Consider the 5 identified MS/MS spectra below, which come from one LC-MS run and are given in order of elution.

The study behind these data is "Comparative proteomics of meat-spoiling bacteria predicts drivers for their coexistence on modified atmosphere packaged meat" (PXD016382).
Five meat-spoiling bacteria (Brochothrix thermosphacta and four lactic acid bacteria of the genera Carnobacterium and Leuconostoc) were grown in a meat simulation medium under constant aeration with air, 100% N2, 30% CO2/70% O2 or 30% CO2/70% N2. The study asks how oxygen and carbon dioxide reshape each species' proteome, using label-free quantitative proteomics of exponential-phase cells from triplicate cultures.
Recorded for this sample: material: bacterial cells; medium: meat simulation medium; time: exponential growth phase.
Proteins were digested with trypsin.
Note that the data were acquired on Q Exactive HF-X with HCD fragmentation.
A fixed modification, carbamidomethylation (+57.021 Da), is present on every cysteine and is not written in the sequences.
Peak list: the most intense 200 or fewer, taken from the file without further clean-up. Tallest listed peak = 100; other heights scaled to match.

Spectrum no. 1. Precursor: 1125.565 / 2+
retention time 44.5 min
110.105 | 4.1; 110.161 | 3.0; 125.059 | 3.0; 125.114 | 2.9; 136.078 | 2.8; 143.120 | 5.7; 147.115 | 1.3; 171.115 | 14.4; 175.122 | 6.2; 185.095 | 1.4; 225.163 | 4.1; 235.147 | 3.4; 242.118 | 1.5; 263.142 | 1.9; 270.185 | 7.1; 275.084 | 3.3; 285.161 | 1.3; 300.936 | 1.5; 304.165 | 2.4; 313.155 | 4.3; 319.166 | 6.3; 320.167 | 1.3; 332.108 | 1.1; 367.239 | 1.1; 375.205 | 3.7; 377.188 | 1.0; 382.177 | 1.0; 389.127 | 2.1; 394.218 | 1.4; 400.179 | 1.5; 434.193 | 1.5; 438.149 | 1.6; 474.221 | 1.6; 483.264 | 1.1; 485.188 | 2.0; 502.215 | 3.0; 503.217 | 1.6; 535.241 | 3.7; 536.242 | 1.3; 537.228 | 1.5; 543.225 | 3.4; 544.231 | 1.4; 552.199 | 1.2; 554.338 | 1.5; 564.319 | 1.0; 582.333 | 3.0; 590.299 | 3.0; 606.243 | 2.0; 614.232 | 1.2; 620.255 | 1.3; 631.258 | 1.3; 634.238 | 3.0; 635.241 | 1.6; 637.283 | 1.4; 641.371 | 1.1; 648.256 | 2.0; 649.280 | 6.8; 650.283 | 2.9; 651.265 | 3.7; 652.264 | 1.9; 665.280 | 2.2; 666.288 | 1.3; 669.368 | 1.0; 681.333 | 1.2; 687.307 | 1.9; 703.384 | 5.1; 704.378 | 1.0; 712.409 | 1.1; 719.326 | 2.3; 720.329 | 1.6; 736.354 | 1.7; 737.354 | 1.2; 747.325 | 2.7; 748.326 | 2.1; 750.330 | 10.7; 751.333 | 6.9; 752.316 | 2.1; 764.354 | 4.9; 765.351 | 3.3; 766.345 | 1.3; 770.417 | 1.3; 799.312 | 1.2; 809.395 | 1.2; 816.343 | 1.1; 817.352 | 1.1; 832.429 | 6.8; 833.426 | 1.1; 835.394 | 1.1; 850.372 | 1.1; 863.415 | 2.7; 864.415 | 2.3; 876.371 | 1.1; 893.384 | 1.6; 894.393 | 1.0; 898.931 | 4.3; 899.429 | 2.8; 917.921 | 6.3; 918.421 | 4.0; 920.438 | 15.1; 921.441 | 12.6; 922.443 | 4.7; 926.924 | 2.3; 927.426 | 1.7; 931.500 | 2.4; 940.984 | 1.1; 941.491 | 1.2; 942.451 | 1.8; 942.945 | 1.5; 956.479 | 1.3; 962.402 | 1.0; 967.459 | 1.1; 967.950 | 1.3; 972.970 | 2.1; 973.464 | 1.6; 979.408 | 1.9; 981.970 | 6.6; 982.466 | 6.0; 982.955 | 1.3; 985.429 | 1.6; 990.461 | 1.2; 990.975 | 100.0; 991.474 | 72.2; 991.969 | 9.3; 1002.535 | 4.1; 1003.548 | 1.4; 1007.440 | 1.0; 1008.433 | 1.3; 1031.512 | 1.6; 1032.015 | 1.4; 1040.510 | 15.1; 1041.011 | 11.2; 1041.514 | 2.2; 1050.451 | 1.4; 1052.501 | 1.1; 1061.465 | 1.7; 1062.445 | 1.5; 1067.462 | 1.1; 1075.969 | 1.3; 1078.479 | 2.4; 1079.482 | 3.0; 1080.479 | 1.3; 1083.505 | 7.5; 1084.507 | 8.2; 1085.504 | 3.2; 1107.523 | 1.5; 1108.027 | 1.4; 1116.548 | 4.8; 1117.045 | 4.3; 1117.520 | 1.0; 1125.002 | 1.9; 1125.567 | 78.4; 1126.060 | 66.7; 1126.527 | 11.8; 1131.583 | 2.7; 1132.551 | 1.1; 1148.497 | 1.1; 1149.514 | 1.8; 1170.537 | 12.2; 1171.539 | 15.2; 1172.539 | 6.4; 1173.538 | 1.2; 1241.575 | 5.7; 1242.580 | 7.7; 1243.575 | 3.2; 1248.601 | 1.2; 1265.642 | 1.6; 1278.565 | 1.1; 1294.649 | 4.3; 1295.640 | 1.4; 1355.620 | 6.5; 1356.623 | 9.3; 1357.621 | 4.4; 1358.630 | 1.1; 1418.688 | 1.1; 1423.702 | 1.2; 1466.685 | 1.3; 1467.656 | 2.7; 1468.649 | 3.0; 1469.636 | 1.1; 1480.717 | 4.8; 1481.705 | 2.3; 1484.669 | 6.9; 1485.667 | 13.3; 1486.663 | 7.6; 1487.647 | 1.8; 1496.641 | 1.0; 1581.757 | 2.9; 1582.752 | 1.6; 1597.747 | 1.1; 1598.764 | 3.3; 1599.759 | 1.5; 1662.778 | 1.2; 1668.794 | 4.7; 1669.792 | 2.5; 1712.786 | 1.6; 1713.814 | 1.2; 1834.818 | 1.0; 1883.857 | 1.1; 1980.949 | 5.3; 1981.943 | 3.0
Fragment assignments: 136.078 immonium Y | 143.120 a2 | 147.115 y1 | 171.115 b2 | 185.095 internal PS | 242.118 internal PSG | 270.185 b3 | 313.155 internal PSGA | 319.166 y3 | 320.167 y3 isotope | 367.239 b4 | 434.193 y4 | 554.338 a7 | 564.319 b7-H2O | 582.333 b7 | 590.299 y5 | 641.371 a8 | 669.368 b8 | 703.384 y6 | 770.417 b9 | 832.429 y7 | 833.426 y7 isotope | 898.931 y17²⁺ | 899.429 y17²⁺ isotope | 931.500 y8 | 942.451 y18²⁺ | 942.945 y18²⁺ isotope | 956.479 b11 | 981.970 y19-H2O²⁺ | 982.466 y19-H2O²⁺ isotope | 990.975 y19²⁺ | 991.474 y19²⁺ isotope | 991.969 y19²⁺ 2nd isotope | 1002.535 y9 | 1031.512 y20-H2O²⁺ | 1032.015 y20-H2O²⁺ isotope | 1040.510 y20²⁺ | 1041.011 y20²⁺ isotope | 1041.514 y20²⁺ 2nd isotope | 1052.501 b21²⁺ | 1125.567 p²⁺ | 1126.060 p²⁺ isotope | 1131.583 y10 | 1248.601 b13 | 1294.649 y11 | 1418.688 b15 | 1423.702 y12 | 1480.717 y13 | 1581.757 y14 | 1582.752 y14 isotope | 1668.794 y15 | 1669.792 y15 isotope | 1980.949 y19 | 1981.943 y19 isotope
Candidates:
* GIVPSGASTGEYEAVELRDGDK [secure, 99%]
Modifications: none; Formula: C95H152N26O37; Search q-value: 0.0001; Species: Brochothrix thermosphacta; Order not fixed by the main ion series: G1-I2, G6-A7, G20-D21

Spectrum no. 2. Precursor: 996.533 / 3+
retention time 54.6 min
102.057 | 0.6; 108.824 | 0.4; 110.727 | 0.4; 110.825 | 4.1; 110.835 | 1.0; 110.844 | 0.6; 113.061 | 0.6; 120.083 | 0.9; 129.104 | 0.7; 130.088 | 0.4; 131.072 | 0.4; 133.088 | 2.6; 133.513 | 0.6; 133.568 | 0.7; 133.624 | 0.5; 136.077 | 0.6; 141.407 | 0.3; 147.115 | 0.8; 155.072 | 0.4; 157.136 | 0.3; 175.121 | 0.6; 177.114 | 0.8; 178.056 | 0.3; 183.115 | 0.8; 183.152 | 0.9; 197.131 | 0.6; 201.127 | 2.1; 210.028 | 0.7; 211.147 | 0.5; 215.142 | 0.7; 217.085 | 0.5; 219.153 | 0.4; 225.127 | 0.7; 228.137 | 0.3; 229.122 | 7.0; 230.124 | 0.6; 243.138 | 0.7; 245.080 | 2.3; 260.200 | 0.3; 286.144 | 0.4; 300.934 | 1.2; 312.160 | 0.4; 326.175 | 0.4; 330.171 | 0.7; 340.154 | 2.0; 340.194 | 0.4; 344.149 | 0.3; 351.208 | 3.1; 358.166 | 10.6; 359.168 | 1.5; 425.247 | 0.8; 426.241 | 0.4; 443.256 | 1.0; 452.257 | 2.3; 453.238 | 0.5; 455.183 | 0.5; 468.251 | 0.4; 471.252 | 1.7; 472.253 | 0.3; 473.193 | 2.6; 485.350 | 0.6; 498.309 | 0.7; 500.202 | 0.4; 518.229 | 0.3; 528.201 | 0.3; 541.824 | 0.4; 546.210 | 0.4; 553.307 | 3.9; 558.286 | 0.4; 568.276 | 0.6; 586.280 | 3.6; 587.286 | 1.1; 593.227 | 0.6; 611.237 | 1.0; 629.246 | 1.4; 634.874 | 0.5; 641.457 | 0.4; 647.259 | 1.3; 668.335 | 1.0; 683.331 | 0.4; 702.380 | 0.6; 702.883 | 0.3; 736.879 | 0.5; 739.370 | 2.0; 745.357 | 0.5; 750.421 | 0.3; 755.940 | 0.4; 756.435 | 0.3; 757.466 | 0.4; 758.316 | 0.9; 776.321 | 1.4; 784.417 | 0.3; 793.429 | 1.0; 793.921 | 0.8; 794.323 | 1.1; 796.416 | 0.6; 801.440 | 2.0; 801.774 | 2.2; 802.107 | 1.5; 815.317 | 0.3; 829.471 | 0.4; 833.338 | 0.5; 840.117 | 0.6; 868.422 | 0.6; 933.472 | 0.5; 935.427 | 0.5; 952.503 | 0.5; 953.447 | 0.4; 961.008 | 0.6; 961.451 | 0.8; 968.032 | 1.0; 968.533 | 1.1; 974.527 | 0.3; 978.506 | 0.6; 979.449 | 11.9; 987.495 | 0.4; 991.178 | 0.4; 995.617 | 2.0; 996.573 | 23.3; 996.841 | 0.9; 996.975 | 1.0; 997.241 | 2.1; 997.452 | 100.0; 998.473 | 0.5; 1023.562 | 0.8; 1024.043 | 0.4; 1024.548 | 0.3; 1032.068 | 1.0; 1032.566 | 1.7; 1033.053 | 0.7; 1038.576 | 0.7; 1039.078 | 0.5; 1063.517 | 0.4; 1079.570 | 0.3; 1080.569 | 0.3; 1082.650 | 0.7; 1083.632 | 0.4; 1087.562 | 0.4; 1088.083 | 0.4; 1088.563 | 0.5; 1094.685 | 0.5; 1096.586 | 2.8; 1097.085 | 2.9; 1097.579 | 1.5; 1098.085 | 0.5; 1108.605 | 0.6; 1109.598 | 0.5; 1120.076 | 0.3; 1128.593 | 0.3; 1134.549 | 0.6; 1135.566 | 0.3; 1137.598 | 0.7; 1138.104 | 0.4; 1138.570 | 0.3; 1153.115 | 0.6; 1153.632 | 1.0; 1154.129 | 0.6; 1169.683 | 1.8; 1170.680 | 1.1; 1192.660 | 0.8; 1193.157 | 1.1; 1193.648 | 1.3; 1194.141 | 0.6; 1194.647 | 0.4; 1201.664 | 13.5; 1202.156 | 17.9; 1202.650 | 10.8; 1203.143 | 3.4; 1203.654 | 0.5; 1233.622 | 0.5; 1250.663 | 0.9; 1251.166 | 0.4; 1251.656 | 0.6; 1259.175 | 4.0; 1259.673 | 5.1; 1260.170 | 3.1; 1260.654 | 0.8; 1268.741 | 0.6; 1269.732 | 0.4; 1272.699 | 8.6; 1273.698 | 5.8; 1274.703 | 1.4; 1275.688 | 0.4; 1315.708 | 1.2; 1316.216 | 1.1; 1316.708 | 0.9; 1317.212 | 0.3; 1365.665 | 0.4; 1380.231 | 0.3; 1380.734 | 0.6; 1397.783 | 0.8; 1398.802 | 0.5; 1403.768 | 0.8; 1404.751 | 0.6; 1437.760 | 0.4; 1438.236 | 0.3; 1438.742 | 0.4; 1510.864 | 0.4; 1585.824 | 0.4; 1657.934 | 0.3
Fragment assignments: 102.057 immonium E | 120.083 immonium F | 129.104 y1-H2O | 130.088 y1-NH3 | 136.077 immonium Y | 147.115 y1 | 201.127 a2 | 229.122 b2 | 230.124 b2 isotope | 326.175 internal LDP | 330.171 a3 | 340.154 b3-H2O | 340.194 internal PIE | 358.166 b3 | 359.168 b3 isotope | 443.256 a4 | 453.238 b4-H2O | 468.251 internal PIEQ | 471.252 b4 | 472.253 b4 isotope | 473.193 internal DELD | 485.350 y4 | 498.309 y9²⁺ | 541.824 y10²⁺ | 558.286 a5 | 568.276 b5-H2O | 586.280 b5 | 587.286 b5 isotope | 634.874 y12²⁺ | 641.457 y5 | 683.331 b6 | 745.357 internal PIEQNY | 755.940 y14²⁺ | 756.435 y14²⁺ isotope | 796.416 b7 | 829.471 y15²⁺ | 968.032 y17²⁺ | 968.533 y17²⁺ isotope | 1023.562 y18-NH3²⁺ | 1032.068 y18²⁺ | 1032.566 y18²⁺ isotope | 1082.650 y10 | 1087.562 y19-H2O²⁺ | 1088.083 y19-NH3²⁺ | 1096.586 y19²⁺ | 1097.085 y19²⁺ isotope | 1097.579 y19²⁺ 2nd isotope | 1098.085 y19²⁺ 3rd isotope | 1153.115 y20²⁺ | 1169.683 y11 | 1170.680 y11 isotope | 1192.660 y21-H2O²⁺ | 1193.157 y21-H2O²⁺ isotope | 1193.648 y21-H2O²⁺ 2nd isotope | 1194.141 y21-H2O²⁺ 3rd isotope | 1201.664 y21²⁺ | 1202.156 y21²⁺ isotope | 1202.650 y21²⁺ 2nd isotope | 1203.143 y21²⁺ 3rd isotope | 1250.663 y22-NH3²⁺ | 1251.166 y22-NH3²⁺ isotope | 1259.175 y22²⁺ | 1259.673 y22²⁺ isotope | 1260.170 y22²⁺ 2nd isotope | 1268.741 y12 | 1315.708 y23²⁺ | 1316.216 y23²⁺ isotope | 1316.708 y23²⁺ 2nd isotope | 1317.212 y23²⁺ 3rd isotope | 1380.231 y24²⁺ | 1380.734 y24²⁺ isotope | 1397.783 y13 | 1437.760 y25²⁺ | 1510.864 y14 | 1657.934 y15
Candidates:
* LDELDPIEQNYFLEVSSPGAERPLKK [secure, 99%]
Modifications: none; Formula: C134H211N33O44; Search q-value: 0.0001; Species: Brochothrix thermosphacta; Order not fixed by the main ion series: N10-Y11, P18-E21, P23-K25

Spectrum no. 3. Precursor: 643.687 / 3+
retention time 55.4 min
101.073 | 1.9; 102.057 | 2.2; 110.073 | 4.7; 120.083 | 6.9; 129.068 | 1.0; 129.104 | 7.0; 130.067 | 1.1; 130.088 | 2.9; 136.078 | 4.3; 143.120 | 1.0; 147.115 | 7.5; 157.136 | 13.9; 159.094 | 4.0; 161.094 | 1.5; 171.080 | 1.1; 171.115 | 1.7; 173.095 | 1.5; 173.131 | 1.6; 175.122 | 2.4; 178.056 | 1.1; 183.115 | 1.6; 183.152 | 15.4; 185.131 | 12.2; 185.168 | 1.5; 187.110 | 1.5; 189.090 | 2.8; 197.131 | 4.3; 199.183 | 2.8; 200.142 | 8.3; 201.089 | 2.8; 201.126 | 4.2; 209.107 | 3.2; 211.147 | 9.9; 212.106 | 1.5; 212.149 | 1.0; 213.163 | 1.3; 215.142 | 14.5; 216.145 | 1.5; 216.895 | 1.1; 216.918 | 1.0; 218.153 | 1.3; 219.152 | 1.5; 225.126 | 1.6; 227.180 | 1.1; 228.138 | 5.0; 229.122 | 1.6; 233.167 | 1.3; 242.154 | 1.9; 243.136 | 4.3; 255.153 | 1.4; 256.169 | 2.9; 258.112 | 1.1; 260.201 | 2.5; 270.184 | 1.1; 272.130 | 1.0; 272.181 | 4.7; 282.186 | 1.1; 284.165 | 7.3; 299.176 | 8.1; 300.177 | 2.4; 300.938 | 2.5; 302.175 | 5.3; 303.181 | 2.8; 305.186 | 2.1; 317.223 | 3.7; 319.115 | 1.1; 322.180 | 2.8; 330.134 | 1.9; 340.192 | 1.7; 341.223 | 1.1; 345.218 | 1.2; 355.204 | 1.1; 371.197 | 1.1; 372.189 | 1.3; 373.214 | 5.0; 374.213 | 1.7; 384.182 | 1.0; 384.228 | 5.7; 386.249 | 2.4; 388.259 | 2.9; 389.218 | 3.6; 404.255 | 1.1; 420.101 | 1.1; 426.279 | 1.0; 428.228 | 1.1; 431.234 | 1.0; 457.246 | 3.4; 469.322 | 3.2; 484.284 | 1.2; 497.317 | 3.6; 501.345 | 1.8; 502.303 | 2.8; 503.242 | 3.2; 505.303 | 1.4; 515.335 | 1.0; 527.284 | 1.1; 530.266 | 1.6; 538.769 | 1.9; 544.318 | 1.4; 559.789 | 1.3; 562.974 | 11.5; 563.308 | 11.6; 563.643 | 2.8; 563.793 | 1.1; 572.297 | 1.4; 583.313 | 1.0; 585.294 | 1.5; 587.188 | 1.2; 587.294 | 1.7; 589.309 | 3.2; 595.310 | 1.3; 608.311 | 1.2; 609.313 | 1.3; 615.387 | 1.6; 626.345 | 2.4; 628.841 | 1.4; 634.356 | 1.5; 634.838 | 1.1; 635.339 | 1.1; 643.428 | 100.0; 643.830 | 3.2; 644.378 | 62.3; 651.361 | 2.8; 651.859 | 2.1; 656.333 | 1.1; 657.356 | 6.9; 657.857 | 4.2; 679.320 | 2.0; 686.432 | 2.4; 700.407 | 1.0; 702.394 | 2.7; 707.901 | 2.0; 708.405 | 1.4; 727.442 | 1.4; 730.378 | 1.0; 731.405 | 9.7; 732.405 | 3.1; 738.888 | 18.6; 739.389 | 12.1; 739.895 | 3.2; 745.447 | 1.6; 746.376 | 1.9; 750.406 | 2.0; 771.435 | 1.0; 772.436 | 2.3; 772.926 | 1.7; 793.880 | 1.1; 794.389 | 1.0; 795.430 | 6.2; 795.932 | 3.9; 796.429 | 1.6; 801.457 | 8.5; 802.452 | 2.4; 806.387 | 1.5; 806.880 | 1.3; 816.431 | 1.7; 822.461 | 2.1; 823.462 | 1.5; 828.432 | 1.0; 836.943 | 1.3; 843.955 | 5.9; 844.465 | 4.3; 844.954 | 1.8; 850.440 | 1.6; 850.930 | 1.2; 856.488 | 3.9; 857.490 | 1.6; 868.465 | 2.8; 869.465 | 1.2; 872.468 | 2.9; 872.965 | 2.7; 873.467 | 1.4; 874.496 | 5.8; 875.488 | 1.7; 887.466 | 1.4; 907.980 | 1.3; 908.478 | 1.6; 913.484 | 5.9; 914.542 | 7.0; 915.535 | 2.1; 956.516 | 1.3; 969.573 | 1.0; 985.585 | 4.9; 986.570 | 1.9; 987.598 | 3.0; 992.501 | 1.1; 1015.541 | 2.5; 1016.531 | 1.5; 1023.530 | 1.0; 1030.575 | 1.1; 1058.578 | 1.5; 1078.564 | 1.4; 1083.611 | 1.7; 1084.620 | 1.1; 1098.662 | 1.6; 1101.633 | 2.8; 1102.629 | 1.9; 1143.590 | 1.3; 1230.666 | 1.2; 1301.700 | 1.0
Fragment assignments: 101.073 immonium Q | 102.057 a1 | 110.073 immonium H | 120.083 immonium F | 129.104 y1-H2O | 130.088 y1-NH3 | 136.078 immonium Y | 147.115 y1 | 201.126 y4-NH3²⁺ | 215.142 a2 | 216.145 a2 isotope | 225.126 b2-H2O | 243.136 b2 | 299.176 internal GLQ | 300.177 internal GLQ isotope | 305.186 y3 | 322.180 b3-H2O | 340.192 b3 | 374.213 internal PLY | 431.234 internal PLYG | 505.303 y5 | 544.318 internal PLYGL | 562.974 y15³⁺ | 563.308 y15³⁺ isotope | 563.643 y15³⁺ 2nd isotope | 563.793 y10-NH3²⁺ | 572.297 y10²⁺ | 585.294 internal PESIGT | 628.841 y11²⁺ | 634.356 y6 | 657.356 y12²⁺ | 657.857 y12²⁺ isotope | 730.378 y13-NH3²⁺ | 731.405 y7 | 732.405 y7 isotope | 738.888 y13²⁺ | 739.389 y13²⁺ isotope | 739.895 y13²⁺ 2nd isotope | 795.430 y14²⁺ | 795.932 y14²⁺ isotope | 796.429 y14²⁺ 2nd isotope | 843.955 y15²⁺ | 868.465 y8 | 869.465 y8 isotope | 1015.541 y9 | 1143.590 y10
Candidates:
* ELPLYGLQFHPESIGTK [secure, 99%]
Modifications: none; Formula: C90H137N21O26; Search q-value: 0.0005; Species: Brochothrix thermosphacta; Order not fixed by the main ion series: E1-L2, S13-I14, G15-T16
Probable second peptide in the scan: TSLAIDAIINQK (2+), giving 189.090 b2 | 302.175 b3 | 373.214 b4 | 389.218 y3 | 502.303 y4 | 615.387 y5 | 686.432 y6 | 801.457 y7 | 914.542 y8 | 985.585 y9 | 1098.662 y10

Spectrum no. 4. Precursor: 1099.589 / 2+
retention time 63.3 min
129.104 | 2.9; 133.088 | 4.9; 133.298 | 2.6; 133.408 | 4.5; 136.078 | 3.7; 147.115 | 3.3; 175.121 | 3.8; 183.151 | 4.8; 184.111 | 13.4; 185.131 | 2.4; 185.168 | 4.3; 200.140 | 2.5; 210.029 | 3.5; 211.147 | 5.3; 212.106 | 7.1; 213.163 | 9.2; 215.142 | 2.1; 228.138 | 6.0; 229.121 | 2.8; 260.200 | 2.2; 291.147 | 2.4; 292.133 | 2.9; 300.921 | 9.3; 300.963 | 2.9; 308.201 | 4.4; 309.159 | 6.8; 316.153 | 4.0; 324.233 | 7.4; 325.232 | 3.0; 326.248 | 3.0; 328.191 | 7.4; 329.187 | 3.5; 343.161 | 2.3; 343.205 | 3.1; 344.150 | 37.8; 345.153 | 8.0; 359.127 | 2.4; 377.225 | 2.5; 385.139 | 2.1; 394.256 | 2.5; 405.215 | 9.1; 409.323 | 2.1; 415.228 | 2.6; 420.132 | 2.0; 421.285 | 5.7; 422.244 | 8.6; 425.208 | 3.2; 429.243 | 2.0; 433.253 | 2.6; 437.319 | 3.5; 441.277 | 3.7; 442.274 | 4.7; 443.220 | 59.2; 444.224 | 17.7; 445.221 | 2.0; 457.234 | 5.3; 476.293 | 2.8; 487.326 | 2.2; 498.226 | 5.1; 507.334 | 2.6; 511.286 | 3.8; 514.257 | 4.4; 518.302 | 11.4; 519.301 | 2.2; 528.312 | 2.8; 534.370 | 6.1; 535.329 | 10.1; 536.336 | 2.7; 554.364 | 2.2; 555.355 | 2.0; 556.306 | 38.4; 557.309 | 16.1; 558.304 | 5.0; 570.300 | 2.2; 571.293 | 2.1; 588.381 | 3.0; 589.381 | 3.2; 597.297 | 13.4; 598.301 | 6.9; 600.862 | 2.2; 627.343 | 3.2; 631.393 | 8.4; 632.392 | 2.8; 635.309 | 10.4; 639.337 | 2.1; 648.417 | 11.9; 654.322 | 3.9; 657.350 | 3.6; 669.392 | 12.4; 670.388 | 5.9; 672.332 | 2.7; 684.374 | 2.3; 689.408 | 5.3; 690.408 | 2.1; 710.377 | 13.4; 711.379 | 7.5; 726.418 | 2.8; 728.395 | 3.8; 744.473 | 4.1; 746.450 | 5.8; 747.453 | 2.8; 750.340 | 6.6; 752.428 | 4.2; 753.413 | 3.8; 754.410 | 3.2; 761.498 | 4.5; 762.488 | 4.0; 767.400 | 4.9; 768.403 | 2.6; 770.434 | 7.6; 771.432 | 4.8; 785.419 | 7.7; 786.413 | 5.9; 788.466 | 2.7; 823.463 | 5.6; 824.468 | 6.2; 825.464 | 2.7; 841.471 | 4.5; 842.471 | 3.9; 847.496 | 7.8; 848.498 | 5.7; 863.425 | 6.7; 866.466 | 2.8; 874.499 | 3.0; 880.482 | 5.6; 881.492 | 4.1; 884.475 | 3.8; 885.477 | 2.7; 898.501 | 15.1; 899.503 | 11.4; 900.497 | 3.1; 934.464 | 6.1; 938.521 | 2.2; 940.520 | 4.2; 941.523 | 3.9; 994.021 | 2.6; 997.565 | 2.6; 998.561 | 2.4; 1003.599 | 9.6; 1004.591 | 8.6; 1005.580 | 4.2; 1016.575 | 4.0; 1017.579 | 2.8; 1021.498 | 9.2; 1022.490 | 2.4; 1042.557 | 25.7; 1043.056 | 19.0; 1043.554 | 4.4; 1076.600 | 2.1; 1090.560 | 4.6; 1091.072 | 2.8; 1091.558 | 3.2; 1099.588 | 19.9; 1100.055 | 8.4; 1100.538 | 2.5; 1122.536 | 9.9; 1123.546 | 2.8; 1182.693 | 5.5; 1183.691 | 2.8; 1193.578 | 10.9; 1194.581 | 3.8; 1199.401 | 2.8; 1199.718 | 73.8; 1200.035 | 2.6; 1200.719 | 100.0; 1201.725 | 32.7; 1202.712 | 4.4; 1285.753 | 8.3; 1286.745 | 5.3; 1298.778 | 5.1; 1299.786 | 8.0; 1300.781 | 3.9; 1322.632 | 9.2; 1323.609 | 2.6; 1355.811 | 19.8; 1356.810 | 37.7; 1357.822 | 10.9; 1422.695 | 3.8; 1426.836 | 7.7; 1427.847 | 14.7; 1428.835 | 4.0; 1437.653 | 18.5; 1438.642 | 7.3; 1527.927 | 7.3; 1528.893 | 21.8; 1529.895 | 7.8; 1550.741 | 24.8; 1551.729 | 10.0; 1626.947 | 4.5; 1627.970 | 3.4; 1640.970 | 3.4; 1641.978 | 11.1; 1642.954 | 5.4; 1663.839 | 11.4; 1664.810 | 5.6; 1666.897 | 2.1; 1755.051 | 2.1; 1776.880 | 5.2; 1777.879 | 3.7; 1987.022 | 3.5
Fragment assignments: 175.121 y1 | 184.111 a2 | 212.106 b2 | 291.147 b3-H2O | 292.133 b3-NH3 | 308.201 internal PPI | 309.159 b3 | 324.233 internal PIL | 405.215 y3 | 421.285 internal PPIL | 422.244 b4 | 437.319 internal PILI | 507.334 a5 | 518.302 b5-NH3 | 519.301 b5-NH3 isotope | 534.370 internal PPILI | 535.329 b5 | 536.336 b5 isotope | 597.297 y11²⁺ | 631.393 b6-NH3 | 632.392 b6-NH3 isotope | 635.309 y5 | 648.417 b6 | 744.473 b7-NH3 | 750.340 y6 | 761.498 b7 | 863.425 y7 | 934.464 y8 | 994.021 y18²⁺ | 1005.580 b9 | 1021.498 y9 | 1042.557 y19²⁺ | 1043.056 y19²⁺ isotope | 1043.554 y19²⁺ 2nd isotope | 1076.600 b10 | 1090.560 p-H2O²⁺ | 1122.536 y10 | 1123.546 y10 isotope | 1193.578 y11 | 1194.581 y11 isotope | 1322.632 y12 | 1437.653 y13 | 1550.741 y14 | 1663.839 y15 | 1776.880 y16 | 1777.879 y16 isotope | 1987.022 y18
Candidates:
* NPPILILDEATSALDTETER [probable, 90%]
Modifications: none; Formula: C94H156N24O36; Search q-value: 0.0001; Order not fixed by the main ion series: T16-E17, T18-E19

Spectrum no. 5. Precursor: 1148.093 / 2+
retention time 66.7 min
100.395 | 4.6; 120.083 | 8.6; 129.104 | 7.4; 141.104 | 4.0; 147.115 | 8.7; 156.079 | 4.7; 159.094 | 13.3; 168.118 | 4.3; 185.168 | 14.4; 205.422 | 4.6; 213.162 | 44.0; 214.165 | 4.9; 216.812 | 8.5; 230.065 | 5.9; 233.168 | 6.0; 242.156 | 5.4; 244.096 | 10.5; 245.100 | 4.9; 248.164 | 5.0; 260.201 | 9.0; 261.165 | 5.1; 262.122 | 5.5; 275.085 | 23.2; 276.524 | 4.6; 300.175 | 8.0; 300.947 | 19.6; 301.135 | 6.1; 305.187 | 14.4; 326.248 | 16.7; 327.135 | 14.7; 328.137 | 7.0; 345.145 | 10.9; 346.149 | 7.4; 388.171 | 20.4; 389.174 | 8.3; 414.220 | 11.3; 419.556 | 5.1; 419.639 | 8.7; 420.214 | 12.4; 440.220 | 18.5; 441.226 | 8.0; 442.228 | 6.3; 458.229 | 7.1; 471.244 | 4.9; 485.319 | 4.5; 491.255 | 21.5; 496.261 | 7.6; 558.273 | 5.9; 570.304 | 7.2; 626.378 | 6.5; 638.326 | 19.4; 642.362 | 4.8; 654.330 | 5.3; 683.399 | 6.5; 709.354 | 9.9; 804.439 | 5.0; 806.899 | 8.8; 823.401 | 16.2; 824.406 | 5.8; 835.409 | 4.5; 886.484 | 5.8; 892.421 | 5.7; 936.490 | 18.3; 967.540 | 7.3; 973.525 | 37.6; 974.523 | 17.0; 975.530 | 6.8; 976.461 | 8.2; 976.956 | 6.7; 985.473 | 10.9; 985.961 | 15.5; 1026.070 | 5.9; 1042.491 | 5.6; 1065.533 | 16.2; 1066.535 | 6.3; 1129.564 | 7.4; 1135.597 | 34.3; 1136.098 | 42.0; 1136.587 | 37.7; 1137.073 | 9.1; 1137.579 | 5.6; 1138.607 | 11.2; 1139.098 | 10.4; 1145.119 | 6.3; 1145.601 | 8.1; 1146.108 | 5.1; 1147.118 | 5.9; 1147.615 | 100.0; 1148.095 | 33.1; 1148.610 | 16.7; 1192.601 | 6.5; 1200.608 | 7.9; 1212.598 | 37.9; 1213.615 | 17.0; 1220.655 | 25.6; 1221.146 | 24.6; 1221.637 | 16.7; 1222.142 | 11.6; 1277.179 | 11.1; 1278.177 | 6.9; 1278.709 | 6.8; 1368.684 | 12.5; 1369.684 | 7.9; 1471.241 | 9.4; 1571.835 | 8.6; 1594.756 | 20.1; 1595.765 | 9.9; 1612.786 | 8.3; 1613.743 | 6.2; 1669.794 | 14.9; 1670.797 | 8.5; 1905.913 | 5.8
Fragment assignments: 120.083 immonium F | 129.104 y1-H2O | 147.115 y1 | 159.094 immonium W | 185.168 a2 | 213.162 b2 | 214.165 b2 isotope | 244.096 internal ADG | 245.100 internal PM[Oxidation] | 248.164 y2 | 300.175 internal IW | 301.135 internal WN | 305.187 y3 | 326.248 b3 | 345.145 internal ADGT | 414.220 internal IWN | 420.214 y4 | 471.244 internal IWNG | 491.255 y5 | 626.378 b5 | 638.326 y6 | 683.399 b6 | 709.354 y7 | 806.899 y15²⁺ | 823.401 y8 | 824.406 y8 isotope | 835.409 y16²⁺ | 892.421 y17²⁺ | 936.490 y9 | 976.461 y18-H2O²⁺ | 976.956 y18-H2O²⁺ isotope | 985.473 y18²⁺ | 1065.533 y10 | 1066.535 y10 isotope | 1148.095 p²⁺ | 1212.598 y11 | 1368.684 y13 | 1369.684 y13 isotope | 1594.756 y15-H2O | 1595.765 y15-H2O isotope | 1612.786 y15 | 1669.794 y16 | 1670.797 y16 isotope
Candidates:
* LVIWNGPM[Oxidation]GVFELNAFADGTK [secure, 99%]
Modifications: oxidation on M8; Formula: C106H159N25O30S; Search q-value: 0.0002; Species: Brochothrix thermosphacta; Order not fixed by the main ion series: L1-V2, P7-M8, G9-V10